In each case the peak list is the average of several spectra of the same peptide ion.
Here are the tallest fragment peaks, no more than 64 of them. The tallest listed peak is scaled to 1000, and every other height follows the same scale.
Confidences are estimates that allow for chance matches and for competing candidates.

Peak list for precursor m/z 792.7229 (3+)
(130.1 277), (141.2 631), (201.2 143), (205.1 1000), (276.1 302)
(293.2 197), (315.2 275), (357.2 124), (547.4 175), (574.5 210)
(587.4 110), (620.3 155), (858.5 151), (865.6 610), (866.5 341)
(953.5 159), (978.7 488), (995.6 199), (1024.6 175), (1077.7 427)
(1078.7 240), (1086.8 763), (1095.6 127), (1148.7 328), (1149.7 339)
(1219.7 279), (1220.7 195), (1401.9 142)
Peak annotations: 865.6 y7 | 978.7 y8 +L | 1077.7 y9 +V | 1148.7 y10 +A | 1219.7 y11 +A | 620.3 y16+++ | 1086.8 y19++ +AQD | 205.1 b2 +GM[Oxidation] | 276.1 b3 +A | 130.1 y1-NH3 | 547.4 y14-H2O+++ | 866.5 y7 M+1 | 1078.7 y9 M+1 | 1220.7 y11 M+1
Likeliest peptide: GM[Oxidation]AQDLSWDHAAVLYEDVLVK
Certainty: 0.90
Other possibilities: none close
PTMs: oxidation on M2
Elemental formula: C106H162N26O34S
Calculated mass: 2375.1467 Da
Explained intensity: 65%
Bond coverage: 8 of 20

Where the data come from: Taxon: Zea mays. Method used for fragmentation: HCD. Fragment tolerance: 0.5 m/z.